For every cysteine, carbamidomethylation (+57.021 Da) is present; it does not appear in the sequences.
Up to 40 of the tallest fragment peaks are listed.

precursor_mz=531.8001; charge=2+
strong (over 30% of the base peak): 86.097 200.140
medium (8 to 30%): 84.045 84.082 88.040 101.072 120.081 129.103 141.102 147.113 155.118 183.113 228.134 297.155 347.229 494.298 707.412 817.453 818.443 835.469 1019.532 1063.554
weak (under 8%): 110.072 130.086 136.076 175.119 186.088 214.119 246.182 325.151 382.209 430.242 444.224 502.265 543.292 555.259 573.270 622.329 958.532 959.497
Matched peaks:
ion	m/z
y1+	147.113
y2+	246.182
y3+	347.229
y4+	494.298
y7+	707.412
y8+	835.469
b2+	228.134
y1-H2O+	129.103
y1-NH3+	130.086
y8-H2O+	817.453
y8-NH3+	818.443
a2+	200.140
int. QG	186.088
int. GGV	214.119
immonium Q-NH3	84.045
immonium K-NH3	84.082
immonium L/I	86.097
immonium Q	101.072
immonium F	120.081
Top candidate: NIQGGVFTVK (very strong, 99%)
Formula: C48H79N13O14 | Theoretical neutral mass: 1061.5869 Da | Cleavages seen: 6 of 9 | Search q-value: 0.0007 | Measured neutral mass: 1061.586 Da | Specificity: one end was not made by the enzyme | Order taken from the database: N1-I2, G4-V6

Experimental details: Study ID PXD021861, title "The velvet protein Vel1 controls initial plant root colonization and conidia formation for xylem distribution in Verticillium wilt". Sample organism: Verticillium dahliae JR2. Sample details: strain: JR2; material: mycelium; medium: potato dextrose medium; time: 72 h growth; extract: GFP-Trap affinity pull-down. The protease used was trypsin. Instrument | Q Exactive HF. Note that fragments of known charge are reported as if singly charged.